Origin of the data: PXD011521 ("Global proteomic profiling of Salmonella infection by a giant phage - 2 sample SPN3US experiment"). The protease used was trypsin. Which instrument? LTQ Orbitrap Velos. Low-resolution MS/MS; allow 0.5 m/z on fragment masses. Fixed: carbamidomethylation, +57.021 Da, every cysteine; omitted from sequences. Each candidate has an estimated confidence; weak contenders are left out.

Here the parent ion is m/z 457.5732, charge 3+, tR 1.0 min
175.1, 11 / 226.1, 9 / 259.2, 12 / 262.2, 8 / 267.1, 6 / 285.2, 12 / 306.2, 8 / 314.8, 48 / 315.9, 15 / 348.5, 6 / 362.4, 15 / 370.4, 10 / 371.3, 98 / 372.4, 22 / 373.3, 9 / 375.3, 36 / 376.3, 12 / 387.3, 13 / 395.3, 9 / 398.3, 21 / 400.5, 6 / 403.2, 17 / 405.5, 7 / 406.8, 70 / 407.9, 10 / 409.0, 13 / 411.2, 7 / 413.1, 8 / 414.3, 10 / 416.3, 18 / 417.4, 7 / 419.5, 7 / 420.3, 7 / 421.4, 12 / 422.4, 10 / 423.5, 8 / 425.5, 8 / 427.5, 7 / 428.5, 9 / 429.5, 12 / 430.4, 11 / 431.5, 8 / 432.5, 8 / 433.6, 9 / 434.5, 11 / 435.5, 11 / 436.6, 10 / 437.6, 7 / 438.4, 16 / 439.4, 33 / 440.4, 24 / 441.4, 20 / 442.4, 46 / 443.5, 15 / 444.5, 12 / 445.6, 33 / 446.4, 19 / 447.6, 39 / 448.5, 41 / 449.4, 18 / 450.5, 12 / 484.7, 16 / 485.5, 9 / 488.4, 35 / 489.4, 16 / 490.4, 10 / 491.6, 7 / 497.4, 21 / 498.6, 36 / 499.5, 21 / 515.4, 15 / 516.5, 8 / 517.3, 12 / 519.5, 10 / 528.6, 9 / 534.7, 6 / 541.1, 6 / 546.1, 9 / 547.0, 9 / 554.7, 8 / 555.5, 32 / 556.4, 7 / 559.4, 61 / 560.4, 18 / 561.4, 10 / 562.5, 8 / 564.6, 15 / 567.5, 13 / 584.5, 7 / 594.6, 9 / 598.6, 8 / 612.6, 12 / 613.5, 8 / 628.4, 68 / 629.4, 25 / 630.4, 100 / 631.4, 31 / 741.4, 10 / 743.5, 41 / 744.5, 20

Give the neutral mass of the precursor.
From (m/z − 1.00728) × 3 we get 1369.698 Da.

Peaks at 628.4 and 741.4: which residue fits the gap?
Between the peaks lies a gap of 113.0, matching leucine or isoleucine (L/I), for which the residue mass is 113.1.

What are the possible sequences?
QCNPQLAALLDK
Est. probability: 99%

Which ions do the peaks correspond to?
262.2 = y2 | 371.3 = b6++ | 375.3 = y3 | 376.3 = y3 M+1 | 403.2 = b3 | 406.8 = b7++ | 442.4 = b8++ | 488.4 = y4 | 489.4 = y4 M+1 | 498.6 = b9++ | 555.5 = b10++ | 559.4 = y5 | 560.4 = y5 M+1 | 628.4 = b5 | 629.4 = b5 M+1 | 630.4 = y6 | 631.4 = y6 M+1 | 741.4 = b6 | 743.5 = y7 | 744.5 = y7 M+1